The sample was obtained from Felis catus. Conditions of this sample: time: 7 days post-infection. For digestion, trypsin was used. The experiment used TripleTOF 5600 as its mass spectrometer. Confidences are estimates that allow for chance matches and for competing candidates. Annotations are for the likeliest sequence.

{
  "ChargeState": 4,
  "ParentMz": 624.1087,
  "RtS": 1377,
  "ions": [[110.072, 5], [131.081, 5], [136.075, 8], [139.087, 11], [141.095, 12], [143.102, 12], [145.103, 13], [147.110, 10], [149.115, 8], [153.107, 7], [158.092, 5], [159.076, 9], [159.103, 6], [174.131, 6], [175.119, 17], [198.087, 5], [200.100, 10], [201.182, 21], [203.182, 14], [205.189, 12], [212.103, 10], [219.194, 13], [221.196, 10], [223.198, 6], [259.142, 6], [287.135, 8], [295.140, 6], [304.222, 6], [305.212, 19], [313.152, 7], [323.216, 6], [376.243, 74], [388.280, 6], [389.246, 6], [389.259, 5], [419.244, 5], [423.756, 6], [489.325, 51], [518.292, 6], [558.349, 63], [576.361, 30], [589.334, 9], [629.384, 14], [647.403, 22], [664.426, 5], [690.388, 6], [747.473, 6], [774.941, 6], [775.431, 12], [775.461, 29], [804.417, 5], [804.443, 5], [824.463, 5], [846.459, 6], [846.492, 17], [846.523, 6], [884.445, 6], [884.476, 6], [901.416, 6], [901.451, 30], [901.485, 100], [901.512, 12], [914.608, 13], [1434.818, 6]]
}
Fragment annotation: int SA-CO 131.081, y1-NH3 158.092, int SA 159.076, y1 175.119, int AQ 200.100, int PN 212.103, y2-NH3 259.142, int SAQ 287.135, int PNT-H2O 295.140, cleaved tag 305.212, int PNT 313.152, b1 376.243, y3 389.246, b2 489.325, y4 518.292, b3-H2O 558.349, b3 576.361, y5 589.334, b4-H2O 629.384, b4 647.403, y6 690.388, y11^2 774.941, b5 775.461, y7 804.417, y12^2 824.463, b6 846.492, y8-NH3 884.445, y8 901.485, y10 1434.818
Peptide matches:
* [iTRAQ8plex]-AISAQAVNTK[iTRAQ8plex]PNTAELTR (99%)
Modifications: an iTRAQ 8-plex tag on the N-terminus and an iTRAQ 8-plex tag on K10 | Chemical formula: C93[13C]14H185N31[15N]2O34 | Precursor mass error: -4.6 ppm | Explained intensity: 64% | Backbone bonds with an ion: 15 of 17 | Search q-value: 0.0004 | From protein: VWFD domain-containing protein (FCGBP, A0ABI8AHQ9) | Position in protein: 160-177 | Organism: Felis catus | Observed mass: 2492.406 Da | Residues the ladder does not order: T9-K10, L16-T17